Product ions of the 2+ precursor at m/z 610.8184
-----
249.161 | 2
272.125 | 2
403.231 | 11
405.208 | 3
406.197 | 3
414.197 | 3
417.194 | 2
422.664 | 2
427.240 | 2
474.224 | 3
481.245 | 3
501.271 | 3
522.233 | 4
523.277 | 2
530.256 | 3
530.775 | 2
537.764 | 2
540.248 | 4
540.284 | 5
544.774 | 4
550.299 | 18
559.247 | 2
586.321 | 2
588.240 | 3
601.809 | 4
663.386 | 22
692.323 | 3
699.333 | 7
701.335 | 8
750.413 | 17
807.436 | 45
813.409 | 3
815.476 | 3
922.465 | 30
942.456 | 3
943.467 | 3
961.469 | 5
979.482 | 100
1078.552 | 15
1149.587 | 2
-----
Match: AAVGDGSLFVER (confidence 0.99)
Elemental formula: C53H85N15O18 | Calculated mass: 1219.6197 Da | Mass error: +2.1 ppm | Matched intensity: 78% | Cleavages seen: 9 of 11 | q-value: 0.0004
Marked peaks: y3 403.231, y4 550.299, y5 663.386, y6 750.413, y7 807.436, y8 922.465, y9 979.482, y10 1078.552, y11 1149.587, b5 414.197, y9-H2O 961.469, y9-H2O++ 481.245, y10-H2O++ 530.775, b7-H2O 540.248, precursor-H2O++ 601.809, internal-VGD 272.125

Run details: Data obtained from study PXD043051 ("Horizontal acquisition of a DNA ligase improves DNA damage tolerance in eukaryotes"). Organism: Adineta vaga. Experimental condition: material: whole animal soluble protein extract. Protease for the digest: trypsin. Spectrometer: timsTOF Pro.